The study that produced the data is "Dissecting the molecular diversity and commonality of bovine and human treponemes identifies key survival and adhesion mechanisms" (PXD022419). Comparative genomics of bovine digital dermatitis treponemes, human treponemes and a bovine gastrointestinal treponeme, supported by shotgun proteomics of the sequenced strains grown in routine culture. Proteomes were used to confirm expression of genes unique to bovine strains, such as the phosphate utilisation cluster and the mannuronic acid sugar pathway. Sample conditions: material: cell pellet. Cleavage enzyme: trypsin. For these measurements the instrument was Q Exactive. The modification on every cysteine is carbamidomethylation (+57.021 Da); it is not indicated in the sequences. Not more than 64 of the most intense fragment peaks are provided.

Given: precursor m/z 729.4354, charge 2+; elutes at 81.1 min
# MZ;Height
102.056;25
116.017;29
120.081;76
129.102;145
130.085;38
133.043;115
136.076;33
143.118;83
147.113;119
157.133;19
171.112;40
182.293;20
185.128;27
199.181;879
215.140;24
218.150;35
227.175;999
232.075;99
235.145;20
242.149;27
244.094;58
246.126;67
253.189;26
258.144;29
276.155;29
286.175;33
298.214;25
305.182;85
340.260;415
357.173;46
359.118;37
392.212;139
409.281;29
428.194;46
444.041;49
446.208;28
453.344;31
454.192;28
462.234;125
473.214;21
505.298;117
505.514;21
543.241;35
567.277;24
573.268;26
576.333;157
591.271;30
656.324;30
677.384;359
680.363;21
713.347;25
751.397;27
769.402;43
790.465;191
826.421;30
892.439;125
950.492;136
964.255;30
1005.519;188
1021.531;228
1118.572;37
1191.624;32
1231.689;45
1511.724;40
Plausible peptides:
1) LILLLSLTEWEK (prob. 99%)
Precursor mass error: +1.5 ppm
Explained intensity: 53%
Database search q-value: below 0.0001
Measured neutral mass: 1456.856 Da
Residues the ladder does not order: S6-T8
Peak labels: 102.056 (imm(E)) | 129.102 (y_1-H2O+) | 130.085 (y_1-NH3+) | 147.113 (y_1+) | 199.181 (a_2+) | 215.140 (int(LT)) | 227.175 (b_2+) | 258.144 (y_2-H2O+) | 276.155 (y_2+) | 340.260 (b_3+) | 453.344 (b_4+) | 462.234 (y_3+) | 573.268 (y_4-H2O+) | 591.271 (y_4+) | 892.439 (y_7+) | 1005.519 (y_8+) | 1231.689 (y_10+)